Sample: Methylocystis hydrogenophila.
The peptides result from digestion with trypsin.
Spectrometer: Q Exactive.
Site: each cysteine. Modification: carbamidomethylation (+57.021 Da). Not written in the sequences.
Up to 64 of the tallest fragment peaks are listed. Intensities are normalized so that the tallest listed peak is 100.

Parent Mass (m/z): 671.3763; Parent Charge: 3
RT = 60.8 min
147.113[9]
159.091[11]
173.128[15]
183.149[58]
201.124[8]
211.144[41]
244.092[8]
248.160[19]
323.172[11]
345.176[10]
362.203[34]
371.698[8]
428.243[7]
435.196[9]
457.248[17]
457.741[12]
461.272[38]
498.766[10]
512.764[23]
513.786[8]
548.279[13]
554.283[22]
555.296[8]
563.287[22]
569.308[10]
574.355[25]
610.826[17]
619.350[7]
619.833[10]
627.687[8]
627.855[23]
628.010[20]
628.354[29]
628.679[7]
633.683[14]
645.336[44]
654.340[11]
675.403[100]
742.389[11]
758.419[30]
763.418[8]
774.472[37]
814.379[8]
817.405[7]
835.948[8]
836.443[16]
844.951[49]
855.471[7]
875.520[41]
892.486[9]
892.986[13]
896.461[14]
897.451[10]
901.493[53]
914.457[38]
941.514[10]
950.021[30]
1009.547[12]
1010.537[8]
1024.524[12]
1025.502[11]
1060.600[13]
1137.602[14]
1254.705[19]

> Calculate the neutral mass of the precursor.
Multiplying (m/z − 1.00728) by 3 gives a neutral mass of 2011.107 Da.

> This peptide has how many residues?
Residue count: 18.

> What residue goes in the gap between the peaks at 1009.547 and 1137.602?
That is a gap of 128.055, so it matches glutamine (Q) (residue mass 128.059).

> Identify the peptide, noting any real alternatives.
LPIYRDPPGQTVTIVNTK
Probability correct: 99%
Close rivals: n/a

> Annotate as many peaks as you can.
147.113 -> y1 +K, 248.160 -> y2 +T, 362.203 -> y3 +N, 461.272 -> y4 +V, 574.355 -> y5 +I, 675.403 -> y6 +T, 774.472 -> y7 +V, 875.520 -> y8 +T, 1060.600 -> y10 +GQ, 1254.705 -> y12 +PP, 627.855 -> y12++, 763.418 -> y14++ +RD, 844.951 -> y15++ +Y, 901.493 -> y16++ +I, 950.021 -> y17++ +P, 633.683 -> y17+++, 211.144 -> b2 +LP, 758.419 -> b6, 855.471 -> b7 +P, 428.243 -> b7++, 1009.547 -> b9 +PG, 1137.602 -> b10 +Q, 569.308 -> b10++, 619.833 -> b11++ +T, 345.176 -> y3-NH3, 835.948 -> y15-H2O++, 836.443 -> y15-NH3++, 892.486 -> y16-H2O++, 892.986 -> y16-NH3++, 941.514 -> y17-NH3++, 610.826 -> b11-H2O++, 183.149 -> a2, 173.128 -> internal-TV-CO, 201.124 -> internal-TV, 435.196 -> internal-YRD, 548.279 -> internal-IYRD, 645.336 -> internal-PIYRD, 742.389 -> internal-PIYRDP, 628.354 -> y12++ 13C